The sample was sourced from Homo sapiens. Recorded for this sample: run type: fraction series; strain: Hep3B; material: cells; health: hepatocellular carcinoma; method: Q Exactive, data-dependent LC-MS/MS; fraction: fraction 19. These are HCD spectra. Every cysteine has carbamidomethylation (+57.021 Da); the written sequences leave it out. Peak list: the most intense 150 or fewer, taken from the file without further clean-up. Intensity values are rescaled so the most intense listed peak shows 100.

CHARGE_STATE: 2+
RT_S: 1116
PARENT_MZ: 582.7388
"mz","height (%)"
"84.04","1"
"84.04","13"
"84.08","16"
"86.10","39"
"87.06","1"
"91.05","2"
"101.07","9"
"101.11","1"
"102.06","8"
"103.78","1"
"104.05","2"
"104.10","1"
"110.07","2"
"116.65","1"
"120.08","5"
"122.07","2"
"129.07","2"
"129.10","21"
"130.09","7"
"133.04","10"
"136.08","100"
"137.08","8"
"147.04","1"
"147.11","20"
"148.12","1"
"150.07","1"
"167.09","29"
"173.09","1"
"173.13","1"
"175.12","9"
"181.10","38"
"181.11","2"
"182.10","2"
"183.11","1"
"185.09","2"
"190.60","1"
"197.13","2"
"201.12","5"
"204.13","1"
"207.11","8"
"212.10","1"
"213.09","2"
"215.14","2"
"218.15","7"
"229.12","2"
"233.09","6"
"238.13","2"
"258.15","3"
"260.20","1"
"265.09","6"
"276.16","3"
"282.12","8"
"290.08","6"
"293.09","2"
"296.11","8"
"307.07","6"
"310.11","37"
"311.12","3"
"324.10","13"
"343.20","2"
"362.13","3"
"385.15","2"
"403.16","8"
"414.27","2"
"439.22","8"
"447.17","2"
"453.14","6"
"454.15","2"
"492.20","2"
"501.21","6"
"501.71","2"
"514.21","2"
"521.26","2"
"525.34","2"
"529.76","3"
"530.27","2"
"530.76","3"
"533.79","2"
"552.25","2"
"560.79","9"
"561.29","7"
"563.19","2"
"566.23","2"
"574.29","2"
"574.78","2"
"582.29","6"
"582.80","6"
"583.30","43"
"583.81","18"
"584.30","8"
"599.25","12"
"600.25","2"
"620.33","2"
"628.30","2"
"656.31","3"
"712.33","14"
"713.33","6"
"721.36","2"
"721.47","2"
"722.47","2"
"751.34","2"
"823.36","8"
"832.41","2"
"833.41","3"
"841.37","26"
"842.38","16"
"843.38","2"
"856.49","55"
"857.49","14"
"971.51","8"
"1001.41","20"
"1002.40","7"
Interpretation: YCELCYEK
ID confidence: near certain
Modifications: only the fixed ones
Chemical formula: C50H73N11O17S2
Monoisotopic mass: 1163.4627 Da
Mass error: +0.3 ppm
Explained intensity: 49%
Organism: Homo sapiens
Precursor neutral mass: 1163.463 Da
Residues whose order the peaks leave open: none
Peak annotations: 84.04 -> immonium E-H2O, 84.08 -> immonium K-NH3, 86.10 -> immonium L/I, 101.11 -> immonium K, 102.06 -> immonium E, 129.10 -> y1-H2O, 130.09 -> y1-NH3, 133.04 -> immonium C(cam), 136.08 -> immonium Y, 137.08 -> immonium Y M+1, 147.11 -> y1, 148.12 -> y1 M+1, 258.15 -> y2-H2O, 276.16 -> y2, 290.08 -> int. CE, 296.11 -> a2, 324.10 -> b2, 385.15 -> int. CEL-H2O, 403.16 -> int. CEL, 439.22 -> y3, 453.14 -> b3, 454.15 -> b3 M+1, 492.20 -> y7-H2O^2+, 501.21 -> y7^2+, 501.71 -> y7^2+ M+1, 563.19 -> int. CELC, 566.23 -> b4, 599.25 -> y4, 600.25 -> y4 M+1, 712.33 -> y5, 713.33 -> y5 M+1, 823.36 -> y6-H2O, 841.37 -> y6, 842.38 -> y6 M+1, 843.38 -> y6 M+2, 1001.41 -> y7, 1002.40 -> y7 M+1